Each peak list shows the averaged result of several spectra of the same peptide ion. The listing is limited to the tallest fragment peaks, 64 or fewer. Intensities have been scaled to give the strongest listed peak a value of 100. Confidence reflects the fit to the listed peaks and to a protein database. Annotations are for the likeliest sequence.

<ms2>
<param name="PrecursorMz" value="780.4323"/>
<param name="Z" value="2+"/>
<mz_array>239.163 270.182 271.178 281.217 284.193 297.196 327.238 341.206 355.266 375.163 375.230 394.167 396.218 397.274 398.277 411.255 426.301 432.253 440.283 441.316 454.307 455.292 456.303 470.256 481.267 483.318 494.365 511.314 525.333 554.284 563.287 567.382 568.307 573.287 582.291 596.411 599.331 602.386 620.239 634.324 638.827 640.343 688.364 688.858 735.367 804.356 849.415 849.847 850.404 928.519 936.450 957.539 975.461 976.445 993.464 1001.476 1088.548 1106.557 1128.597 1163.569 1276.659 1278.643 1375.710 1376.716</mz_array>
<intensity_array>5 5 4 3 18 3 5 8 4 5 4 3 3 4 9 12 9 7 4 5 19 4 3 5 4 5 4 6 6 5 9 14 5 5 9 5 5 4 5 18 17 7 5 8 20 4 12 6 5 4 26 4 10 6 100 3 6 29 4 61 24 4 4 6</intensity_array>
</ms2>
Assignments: 375.230 -> y3 +SIR | 432.253 -> y4 +G | 563.287 -> y5 +M | 634.324 -> y6 +A | 735.367 -> y7 +T | 849.415 -> y8 +N | 936.450 -> y9 +S | 993.464 -> y10 +G | 1106.557 -> y11 +I | 1163.569 -> y12 +G | 582.291 -> y12^2 | 1276.659 -> y13 +I | 638.827 -> y13^2 | 1375.710 -> y14 +V | 688.364 -> y14^2 | 284.193 -> b3 +AIV | 397.274 -> b4 +I | 454.307 -> b5 +G | 567.382 -> b6 +I | 1128.597 -> b12 | 271.178 -> y2-NH3 | 975.461 -> y10-H2O | 976.445 -> y10-NH3 | 1088.548 -> y11-H2O | 573.287 -> y12-H2O^2 | 426.301 -> a5 | 270.182 -> internal VIG | 1376.716 -> y14 M+1
Top hit: AIVIGIGSNTAMGSIR (99%)
Modifications: none | Formula: C66H118N20O21S | Monoisotopic mass: 1558.8501 Da | Intensity explained: 71% | Backbone bonds with an ion: 12 of 15

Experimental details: The sample comes from Zea mays. Fragmentation = CID.